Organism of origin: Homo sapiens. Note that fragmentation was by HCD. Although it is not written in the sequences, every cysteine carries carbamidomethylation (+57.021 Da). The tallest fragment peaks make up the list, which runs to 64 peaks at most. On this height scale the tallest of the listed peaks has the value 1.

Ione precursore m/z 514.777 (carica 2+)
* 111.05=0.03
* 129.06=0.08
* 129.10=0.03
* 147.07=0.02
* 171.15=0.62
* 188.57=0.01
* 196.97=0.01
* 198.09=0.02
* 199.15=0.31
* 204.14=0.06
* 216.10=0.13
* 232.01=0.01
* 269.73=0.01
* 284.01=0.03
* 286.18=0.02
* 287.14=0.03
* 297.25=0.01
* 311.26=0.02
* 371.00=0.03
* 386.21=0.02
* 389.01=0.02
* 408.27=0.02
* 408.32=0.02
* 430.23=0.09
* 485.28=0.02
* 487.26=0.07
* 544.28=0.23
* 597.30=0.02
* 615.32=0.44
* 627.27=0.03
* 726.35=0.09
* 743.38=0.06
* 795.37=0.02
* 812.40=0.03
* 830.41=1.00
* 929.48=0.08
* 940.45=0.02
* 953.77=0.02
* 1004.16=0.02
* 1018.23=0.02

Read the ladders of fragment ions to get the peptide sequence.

Charge 2+ and m/z 514.777 put the neutral mass of the precursor at 1027.539 Da.

The y ions, taken from the C-terminus, build up from water plus a proton (19.018):
y2 204.14: +185.12 = a gap that fits G + K (order open)
y4 430.23: +226.09 = a gap that fits E + P (order open)
y5 487.26: +57.03 = G
y6 544.28: +57.02 = G
y7 615.32: +71.04 = A
y8 743.38: +128.06 = Q
y9 830.41: +87.03 = S
y10 929.48: +99.07 = V
Step from the final y ion to the whole peptide (MH+): 99.07 = V

b series read N-terminus first; origin at a proton (1.007):
b2 199.15: +198.14 = maybe V + V
b3 286.18: +87.03 = S
b5 485.28: +199.10 = a gap that fits A + Q (order open)

Reading, N- to C-terminus: VVSQAGG<gap 226.09><gap 185.12> (unresolved stretches are given as masses).

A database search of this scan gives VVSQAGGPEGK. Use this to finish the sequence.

Gap 226.09 -> PE (226.095)
Gap 185.12 -> GK (185.116)
Whole peptide: calculated 1027.530 Da, measured 1027.539.

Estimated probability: 99%
Fragment ions: 830.41 is y_9, 171.15 is a_2, 615.32 is y_7, 199.15 is b_2, 544.28 is y_6, 216.10 is internal-SQ, 430.23 is y_4, 726.35 is y_8-NH3, 929.48 is y_10, 487.26 is y_5, 743.38 is y_8, 204.14 is y_2, 812.40 is y_9-H2O, 129.10 is y_1-H2O, 287.14 is internal-SQA, 286.18 is b_3, 198.09 is internal-SQ-H2O, 485.28 is b_5, 597.30 is y_7-H2O, 386.21 is internal-VSQA